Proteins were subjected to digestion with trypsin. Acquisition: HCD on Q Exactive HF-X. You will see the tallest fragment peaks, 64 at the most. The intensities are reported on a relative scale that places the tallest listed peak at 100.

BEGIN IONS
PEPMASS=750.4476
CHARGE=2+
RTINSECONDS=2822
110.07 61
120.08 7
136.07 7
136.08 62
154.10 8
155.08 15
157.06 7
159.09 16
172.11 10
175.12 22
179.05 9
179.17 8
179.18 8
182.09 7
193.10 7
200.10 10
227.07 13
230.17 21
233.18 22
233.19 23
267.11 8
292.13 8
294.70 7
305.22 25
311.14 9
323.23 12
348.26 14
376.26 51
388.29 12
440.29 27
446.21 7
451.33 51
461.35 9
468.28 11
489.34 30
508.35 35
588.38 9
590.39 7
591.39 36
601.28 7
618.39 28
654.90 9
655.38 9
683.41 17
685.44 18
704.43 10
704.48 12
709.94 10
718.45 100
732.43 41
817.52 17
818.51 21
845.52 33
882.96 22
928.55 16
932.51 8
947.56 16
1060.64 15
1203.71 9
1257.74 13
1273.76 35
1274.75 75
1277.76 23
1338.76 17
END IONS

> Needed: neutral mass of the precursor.
The m/z less the proton mass (1.00728), all multiplied by 2, is 1498.881 Da.

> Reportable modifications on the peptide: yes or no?
Yes, namely a TMTpro tag on the N-terminus, oxidation on M6 and a TMTpro tag on K8.

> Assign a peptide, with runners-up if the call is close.
(+304.21)-AIENLM(+15.99)GK(+304.21)
Chance of being right: 99%

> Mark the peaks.
451.33 y1 +K(+304.21) | 508.35 y2 +G | 655.38 y3 +M(+15.99) | 376.26 b1 +(+304.21)-A | 489.34 b2 +I | 618.39 b3 +E | 732.43 b4 +N | 845.52 b5 +L | 591.39 y3-CH4SO | 704.48 y4-CH4SO | 818.51 y5-CH4SO | 947.56 y6-CH4SO | 1060.64 y7-CH4SO | 928.55 b6-CH4SO | 348.26 a1 | 461.35 a2 | 590.39 a3 | 704.43 a4 | 817.52 a5 | 718.45 precursor-CH4SO++ | 305.22 tag ion

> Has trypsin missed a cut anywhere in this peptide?
Missed sites: 0.

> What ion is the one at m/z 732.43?
That peak, m/z 732.43, is b4: the first 4 residues (AIEN), charge 1+.